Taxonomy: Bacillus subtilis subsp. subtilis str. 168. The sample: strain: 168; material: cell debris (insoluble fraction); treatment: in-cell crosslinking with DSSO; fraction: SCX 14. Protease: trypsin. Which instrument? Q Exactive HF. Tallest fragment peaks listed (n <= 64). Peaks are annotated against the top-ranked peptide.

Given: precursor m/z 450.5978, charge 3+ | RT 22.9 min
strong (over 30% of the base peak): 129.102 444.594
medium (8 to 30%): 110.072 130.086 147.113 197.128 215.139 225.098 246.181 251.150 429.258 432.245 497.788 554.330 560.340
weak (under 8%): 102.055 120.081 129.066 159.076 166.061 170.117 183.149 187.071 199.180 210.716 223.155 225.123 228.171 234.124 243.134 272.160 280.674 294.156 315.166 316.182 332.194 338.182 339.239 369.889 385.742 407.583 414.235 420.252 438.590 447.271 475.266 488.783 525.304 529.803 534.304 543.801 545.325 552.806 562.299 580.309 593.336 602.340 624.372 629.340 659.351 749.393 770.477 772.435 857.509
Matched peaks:
102.06 a1
110.07 imm. H
129.10 y1-H2O
130.09 y1-NH3
147.11 y1
159.08 internal-GE-CO
187.07 internal-GE
215.14 a2
223.16 internal-IH-CO
225.10 internal-HS
225.12 b2-H2O
228.17 y2-H2O
243.13 b2
246.18 y2
251.15 internal-IH
272.16 y5-NH3++
280.67 y5++
315.17 internal-KGE
332.19 y9+++
338.18 internal-IHS
339.24 internal-PIK
369.89 y10+++
385.74 y7++
407.58 y11+++
414.24 y4-H2O
420.25 y8-H2O++
429.26 y8++
432.25 y4
444.59 prec-H2O+++
475.27 b4-H2O
488.78 y9-H2O++
497.79 y9++
525.30 internal-PIKGE
543.80 b10-H2O++
545.33 y10-H2O++
552.81 b10++
554.33 y10++
560.34 y5
562.30 b5-H2O
580.31 b5
593.34 b11-H2O++
602.34 b11++
624.37 internal-PIKGEV
659.35 b6-H2O
770.48 y7
772.44 b7-H2O
857.51 y8
Plausible peptides: {"EIIHSPIKGEVK": 0.99}
Mods: none
Precursor error: +0.1 ppm
Share of listed intensity explained: 89%
Taxon: Bacillus subtilis
Order not shown by the fragments: P6-I7, G9-E10